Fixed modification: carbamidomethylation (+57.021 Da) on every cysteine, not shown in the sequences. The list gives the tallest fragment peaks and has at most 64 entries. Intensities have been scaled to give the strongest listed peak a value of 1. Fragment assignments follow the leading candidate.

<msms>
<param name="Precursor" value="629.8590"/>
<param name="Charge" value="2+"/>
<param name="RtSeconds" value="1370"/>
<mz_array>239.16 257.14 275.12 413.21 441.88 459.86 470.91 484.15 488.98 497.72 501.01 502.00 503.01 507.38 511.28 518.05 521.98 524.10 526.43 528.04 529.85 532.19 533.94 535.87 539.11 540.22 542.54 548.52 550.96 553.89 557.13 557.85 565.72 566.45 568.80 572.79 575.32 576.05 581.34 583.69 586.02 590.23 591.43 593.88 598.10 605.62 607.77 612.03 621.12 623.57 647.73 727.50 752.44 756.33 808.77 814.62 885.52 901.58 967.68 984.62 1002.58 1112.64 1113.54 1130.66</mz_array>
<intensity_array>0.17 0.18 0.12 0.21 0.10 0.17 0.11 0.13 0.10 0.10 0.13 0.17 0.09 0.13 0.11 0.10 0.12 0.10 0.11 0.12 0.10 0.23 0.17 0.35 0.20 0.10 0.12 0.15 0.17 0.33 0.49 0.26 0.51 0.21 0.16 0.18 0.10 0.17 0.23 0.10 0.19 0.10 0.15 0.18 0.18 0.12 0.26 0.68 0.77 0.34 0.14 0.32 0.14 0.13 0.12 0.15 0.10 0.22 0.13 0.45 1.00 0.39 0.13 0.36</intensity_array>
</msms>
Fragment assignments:
b2-H2O	239.16
b2	257.14
y2	275.12
y9 2+	502.00
b10 2+ or y10-H2O 2+	557.13
y10 2+	565.72
prec-H2O 2+	621.12
y6	727.50
y7	814.62
b8	885.52
y8	901.58
b9	984.62
y9	1002.58
b10	1112.64
b10 isotope	1113.54
y10	1130.66
Leading candidate: KQTSSPKQVQK
Conf.: 0.99
Other candidates: none in contention
PTMs: none | Calculated monoisotopic mass: 1257.7041 Da | Bonds covered: 8 of 10 | From protein: Myotilin isoform X1 (MYOT, A0ABM5FLE2) | Location: 273-283 | Taxon: Pogona vitticeps

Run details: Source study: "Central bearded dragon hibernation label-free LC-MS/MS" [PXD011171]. The analysed material came from Pogona vitticeps. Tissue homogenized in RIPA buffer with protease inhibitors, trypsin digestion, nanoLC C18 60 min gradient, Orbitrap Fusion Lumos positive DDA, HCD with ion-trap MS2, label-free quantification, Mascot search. Protease for the digest: trypsin. Tandem mass spectra were obtained on Orbitrap Fusion Lumos. The fragment scans are low resolution (about ±0.5 m/z).